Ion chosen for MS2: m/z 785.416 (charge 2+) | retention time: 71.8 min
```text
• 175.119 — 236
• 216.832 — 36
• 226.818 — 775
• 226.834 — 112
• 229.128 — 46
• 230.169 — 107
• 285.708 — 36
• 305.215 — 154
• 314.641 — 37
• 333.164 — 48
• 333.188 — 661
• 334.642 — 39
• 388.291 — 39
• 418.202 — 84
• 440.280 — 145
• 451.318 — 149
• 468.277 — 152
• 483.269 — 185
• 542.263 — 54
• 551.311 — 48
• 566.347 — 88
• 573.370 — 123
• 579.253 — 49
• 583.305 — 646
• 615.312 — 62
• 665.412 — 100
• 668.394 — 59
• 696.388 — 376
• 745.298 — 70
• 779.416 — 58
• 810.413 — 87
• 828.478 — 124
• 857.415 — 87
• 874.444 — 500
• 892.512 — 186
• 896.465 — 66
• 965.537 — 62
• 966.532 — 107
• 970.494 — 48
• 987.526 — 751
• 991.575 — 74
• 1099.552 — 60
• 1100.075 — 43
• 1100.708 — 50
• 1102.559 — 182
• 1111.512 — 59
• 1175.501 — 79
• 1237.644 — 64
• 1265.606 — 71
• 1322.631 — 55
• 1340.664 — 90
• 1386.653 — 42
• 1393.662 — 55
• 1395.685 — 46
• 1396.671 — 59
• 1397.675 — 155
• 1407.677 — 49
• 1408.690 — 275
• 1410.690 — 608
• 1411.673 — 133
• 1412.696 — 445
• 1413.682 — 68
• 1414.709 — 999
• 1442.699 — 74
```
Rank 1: [+304.2071]-YDIPVVMDSAR - confident
Monoisotopic mass: 1568.8193 Da
Matched intensity: 42%
Bond coverage: 7 of 10
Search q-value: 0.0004
Neutral mass: 1568.817 Da
Ion assignments:
ion	m/z
y1	175.12
y2-NH3	229.13
tag ion	305.22
y3	333.19
a1	440.28
b1	468.28
internal PVVMD	542.26
y5	579.25
b2	583.31
a3	668.39
b3	696.39
y8-NH3	857.42
y8	874.44
b5	892.51
y9-NH3	970.49
y9	987.53
b6	991.58
y10	1102.56
b8	1237.64
Likely co-fragmented peptide: [+304.2071]-YM[+15.9949]PESMDIVHYVDK[+304.2071] (3+), giving y1 451.32, y2 566.35, b2 615.31, y3 665.41, y4 828.48, y5 965.54, b9 1386.65

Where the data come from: The proteins were cleaved with trypsin. Measurements were performed with Orbitrap Fusion Lumos as the instrument.